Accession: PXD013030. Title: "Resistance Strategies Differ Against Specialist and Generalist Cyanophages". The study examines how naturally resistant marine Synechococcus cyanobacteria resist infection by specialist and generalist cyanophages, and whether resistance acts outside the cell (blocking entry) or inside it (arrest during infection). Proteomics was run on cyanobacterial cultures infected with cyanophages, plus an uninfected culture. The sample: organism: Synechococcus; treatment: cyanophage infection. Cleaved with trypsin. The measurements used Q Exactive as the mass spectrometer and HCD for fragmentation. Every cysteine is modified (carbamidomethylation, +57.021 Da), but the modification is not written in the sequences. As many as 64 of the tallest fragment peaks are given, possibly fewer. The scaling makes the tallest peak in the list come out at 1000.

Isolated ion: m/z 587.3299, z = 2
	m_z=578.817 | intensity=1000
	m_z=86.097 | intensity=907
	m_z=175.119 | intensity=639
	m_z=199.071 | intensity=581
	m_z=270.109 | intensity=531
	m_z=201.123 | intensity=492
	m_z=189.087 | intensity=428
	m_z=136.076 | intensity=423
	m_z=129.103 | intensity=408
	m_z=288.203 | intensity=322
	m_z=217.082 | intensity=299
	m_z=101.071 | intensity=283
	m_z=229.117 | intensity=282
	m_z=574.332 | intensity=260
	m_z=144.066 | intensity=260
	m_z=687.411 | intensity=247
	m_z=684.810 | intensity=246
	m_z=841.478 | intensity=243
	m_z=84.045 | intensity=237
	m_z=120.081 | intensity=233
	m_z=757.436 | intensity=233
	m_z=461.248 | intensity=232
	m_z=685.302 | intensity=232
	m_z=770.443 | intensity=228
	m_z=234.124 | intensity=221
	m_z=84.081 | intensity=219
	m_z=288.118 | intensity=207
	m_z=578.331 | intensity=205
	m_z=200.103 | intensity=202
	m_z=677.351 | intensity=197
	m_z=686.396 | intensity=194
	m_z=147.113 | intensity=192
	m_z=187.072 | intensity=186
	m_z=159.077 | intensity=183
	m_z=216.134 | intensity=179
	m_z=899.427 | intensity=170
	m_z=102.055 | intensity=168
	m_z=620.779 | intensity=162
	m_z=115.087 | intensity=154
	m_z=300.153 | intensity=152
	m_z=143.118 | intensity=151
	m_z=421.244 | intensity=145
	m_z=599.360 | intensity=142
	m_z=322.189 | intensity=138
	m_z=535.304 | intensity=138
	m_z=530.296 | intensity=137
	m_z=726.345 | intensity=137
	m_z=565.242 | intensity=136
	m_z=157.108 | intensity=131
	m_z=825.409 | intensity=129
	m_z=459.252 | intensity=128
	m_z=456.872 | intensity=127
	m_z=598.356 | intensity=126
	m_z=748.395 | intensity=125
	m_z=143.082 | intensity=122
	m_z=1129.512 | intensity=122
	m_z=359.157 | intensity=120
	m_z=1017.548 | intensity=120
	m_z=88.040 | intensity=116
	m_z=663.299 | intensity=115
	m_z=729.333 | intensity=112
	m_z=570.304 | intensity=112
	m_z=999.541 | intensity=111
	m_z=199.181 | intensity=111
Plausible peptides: {"RGWTVITANR": "fairly high, 90%"}
Modified residues: none | Calculated mass: 1172.6414 Da | Mass error: +3.2 ppm | Bonds covered: 4 of 9 | Measured neutral mass: 1172.645 Da
What each peak is: immonium L/I at 86.097, y1-18 at 157.108, y1 at 175.119, y4 at 461.248, y5 at 574.332, parent-17^2 at 578.817, b9 at 999.541, y9 at 1017.548